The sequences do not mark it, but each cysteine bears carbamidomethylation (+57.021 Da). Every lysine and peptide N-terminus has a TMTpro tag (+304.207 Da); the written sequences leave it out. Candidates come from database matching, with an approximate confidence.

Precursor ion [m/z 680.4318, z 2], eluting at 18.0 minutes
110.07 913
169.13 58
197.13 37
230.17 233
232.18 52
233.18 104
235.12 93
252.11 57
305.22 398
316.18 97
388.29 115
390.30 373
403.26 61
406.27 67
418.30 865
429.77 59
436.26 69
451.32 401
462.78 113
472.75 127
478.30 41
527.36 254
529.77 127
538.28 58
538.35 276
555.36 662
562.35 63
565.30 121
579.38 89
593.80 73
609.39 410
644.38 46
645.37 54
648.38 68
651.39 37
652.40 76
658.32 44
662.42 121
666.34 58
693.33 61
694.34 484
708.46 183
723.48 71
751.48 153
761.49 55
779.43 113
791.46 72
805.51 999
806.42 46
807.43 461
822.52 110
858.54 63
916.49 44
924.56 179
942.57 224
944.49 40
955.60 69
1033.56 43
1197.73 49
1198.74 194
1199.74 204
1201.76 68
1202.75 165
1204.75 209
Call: IHPVASK
Confidence: 99%
Other possibilities: n/a
Theoretical neutral mass: 1358.8531 Da; Bonds covered: 6 of 6; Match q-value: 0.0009; Species: Homo sapiens; Precursor neutral mass: 1358.849 Da; Order not fixed by the main ion series: none
Explained peaks: 110.07: imm H | 169.13: int. PV-CO | 197.13: int. PV | 235.12: int. HP | 305.22: intact tag | 390.30: a1 | 403.26: y5++ | 418.30: b1 | 451.32: y1 | 462.78: y6-H2O++ | 527.36: a2 | 538.35: y2 | 555.36: b2 | 609.39: y3 | 708.46: y4 | 723.48: a4 | 751.48: b4 | 805.51: y5 | 822.52: b5 | 924.56: y6-H2O | 942.57: y6

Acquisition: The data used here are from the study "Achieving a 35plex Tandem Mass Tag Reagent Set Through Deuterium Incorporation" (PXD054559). In terms of species, the sample is from Homo sapiens. Experimental condition: material: cells. The digesting enzyme was trypsin. The experiment used HCD for fragmentation.